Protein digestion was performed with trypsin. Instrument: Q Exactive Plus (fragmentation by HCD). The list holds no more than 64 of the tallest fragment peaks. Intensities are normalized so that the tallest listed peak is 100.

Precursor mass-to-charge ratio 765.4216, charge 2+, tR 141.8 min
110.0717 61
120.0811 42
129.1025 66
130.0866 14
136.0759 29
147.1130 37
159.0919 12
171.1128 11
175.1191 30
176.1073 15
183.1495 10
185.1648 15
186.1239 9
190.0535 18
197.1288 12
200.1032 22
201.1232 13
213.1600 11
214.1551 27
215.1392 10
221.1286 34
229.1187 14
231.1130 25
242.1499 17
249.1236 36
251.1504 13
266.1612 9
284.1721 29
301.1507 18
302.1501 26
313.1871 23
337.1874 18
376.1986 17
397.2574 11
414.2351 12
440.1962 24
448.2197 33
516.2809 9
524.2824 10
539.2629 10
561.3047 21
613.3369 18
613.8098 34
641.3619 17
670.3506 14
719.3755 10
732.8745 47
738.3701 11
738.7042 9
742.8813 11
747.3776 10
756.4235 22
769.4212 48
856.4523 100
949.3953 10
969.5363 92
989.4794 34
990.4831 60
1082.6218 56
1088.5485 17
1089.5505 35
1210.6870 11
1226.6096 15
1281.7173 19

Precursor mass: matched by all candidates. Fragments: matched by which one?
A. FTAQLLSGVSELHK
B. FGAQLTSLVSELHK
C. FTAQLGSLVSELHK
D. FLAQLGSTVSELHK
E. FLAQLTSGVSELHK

Candidate A. Series b and y, matched ions: 14 for A, 4 for B, 12 for C, 4 for D and 6 for E.

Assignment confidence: 0.99
What each peak is:
110.0717 → imm(H)
120.0811 → imm(F)
129.1025 → y1-H2O
130.0866 → y1-NH3
147.1130 → y1
200.1032 → internal AQ
201.1232 → internal LS
214.1551 → internal QL-CO
221.1286 → a2
231.1130 → b2-H2O
242.1499 → internal QL
249.1236 → b2
251.1504 → internal LH
266.1612 → y2-H2O
284.1721 → y2
301.1507 → internal TAQ
302.1501 → b3-H2O
313.1871 → internal AQL
397.2574 → y3
414.2351 → internal TAQL
448.2197 → b4
561.3047 → b5
613.3369 → y5
641.3619 → y12^2+
769.4212 → y7
856.4523 → y8
969.5363 → y9
1082.6218 → y10
1210.6870 → y11
1281.7173 → y12